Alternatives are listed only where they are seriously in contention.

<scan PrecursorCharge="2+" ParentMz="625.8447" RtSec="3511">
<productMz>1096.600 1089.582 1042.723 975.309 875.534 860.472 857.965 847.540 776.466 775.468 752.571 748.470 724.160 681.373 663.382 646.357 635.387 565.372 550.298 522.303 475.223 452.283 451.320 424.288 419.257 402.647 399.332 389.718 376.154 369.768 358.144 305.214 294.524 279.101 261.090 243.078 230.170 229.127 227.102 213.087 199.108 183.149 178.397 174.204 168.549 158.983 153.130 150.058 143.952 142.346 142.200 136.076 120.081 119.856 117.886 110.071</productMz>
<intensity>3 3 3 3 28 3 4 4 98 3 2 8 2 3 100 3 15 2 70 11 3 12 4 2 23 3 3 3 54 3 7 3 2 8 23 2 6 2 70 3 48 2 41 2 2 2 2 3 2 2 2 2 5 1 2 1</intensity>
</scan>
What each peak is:
  150.058 y1
  279.101 y2
  376.154 y3
  475.223 y4
  419.257 b1
  550.298 b2
  663.382 b3
  776.466 b4
  875.534 b5
  261.090 y2-H2O
  358.144 y3-H2O
  646.357 b3-NH3
  522.303 a2
  635.387 a3
  748.470 a4
  847.540 a5
  199.108 int. PE-CO
  227.102 int. PE
  305.214 intact tag
Sequence: [TMTpro]-NMIIVPEM
Match probability: 0.99
Theoretical neutral mass: 1249.6735 Da
Precursor error: +1.1 ppm
Explained intensity: 80%
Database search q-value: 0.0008
Specificity: one end was not made by the enzyme

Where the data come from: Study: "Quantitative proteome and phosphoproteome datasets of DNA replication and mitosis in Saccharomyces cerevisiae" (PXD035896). Source species: Saccharomyces cerevisiae. Sample conditions: strain: W303; material: cells; genotype: wild type; medium: YEPD (yeast extract, peptone, glucose); method: TMT isobaric labelling. Digestion was done with trypsin. Fragmentation = HCD.